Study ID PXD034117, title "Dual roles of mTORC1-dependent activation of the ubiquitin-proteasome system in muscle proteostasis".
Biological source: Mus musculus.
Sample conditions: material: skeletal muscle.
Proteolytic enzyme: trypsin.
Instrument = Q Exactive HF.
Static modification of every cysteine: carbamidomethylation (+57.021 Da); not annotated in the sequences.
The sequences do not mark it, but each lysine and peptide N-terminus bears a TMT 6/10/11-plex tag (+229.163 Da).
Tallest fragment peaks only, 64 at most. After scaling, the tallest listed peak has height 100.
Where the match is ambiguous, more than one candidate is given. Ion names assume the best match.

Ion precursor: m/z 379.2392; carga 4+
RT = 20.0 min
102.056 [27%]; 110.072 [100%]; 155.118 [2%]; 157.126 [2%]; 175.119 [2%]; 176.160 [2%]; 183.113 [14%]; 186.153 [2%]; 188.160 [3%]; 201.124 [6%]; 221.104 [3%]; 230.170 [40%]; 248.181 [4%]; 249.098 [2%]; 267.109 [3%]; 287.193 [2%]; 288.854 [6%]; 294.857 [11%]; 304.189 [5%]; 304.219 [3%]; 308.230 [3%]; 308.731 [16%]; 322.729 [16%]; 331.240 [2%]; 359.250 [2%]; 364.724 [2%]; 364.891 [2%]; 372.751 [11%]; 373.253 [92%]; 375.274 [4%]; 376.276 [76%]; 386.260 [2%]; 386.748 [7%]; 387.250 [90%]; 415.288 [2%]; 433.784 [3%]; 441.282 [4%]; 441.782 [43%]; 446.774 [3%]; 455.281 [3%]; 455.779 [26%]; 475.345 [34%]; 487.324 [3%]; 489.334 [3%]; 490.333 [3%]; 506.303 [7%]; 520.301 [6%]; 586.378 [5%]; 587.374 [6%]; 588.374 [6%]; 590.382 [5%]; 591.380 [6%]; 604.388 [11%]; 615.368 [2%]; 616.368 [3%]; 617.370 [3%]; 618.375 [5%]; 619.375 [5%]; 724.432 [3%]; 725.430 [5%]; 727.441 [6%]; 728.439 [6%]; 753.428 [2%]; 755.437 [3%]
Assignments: y1 = 376.276 | y2 = 475.345 | y3 = 604.388 | b1 = 287.193 | b2²⁺ = 322.729 | b3²⁺ = 387.250 | b4²⁺ = 455.779 | b4³⁺ = 304.189 | b5²⁺ = 520.301 | y1-NH3 = 359.250 | y3-H2O = 586.378 | b4-H2O²⁺ = 446.774 | internal EH-H2O = 249.098 | internal EH = 267.109 | immonium E = 102.056 | immonium H = 110.072 | whole tag = 230.170
Top candidate: GKEHEVK, 99%
Mods: only the fixed ones | Elemental formula: C59[13C]12H119N14[15N]3O18 | Theoretical neutral mass: 1512.9233 Da | Error: +2.9 ppm | Matched intensity: 57% | Backbone bonds with an ion: 6 of 6 | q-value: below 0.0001 | Protein match: Laminin subunit gamma-1 (Lamc1, P02468) | Position in protein: 1314-1320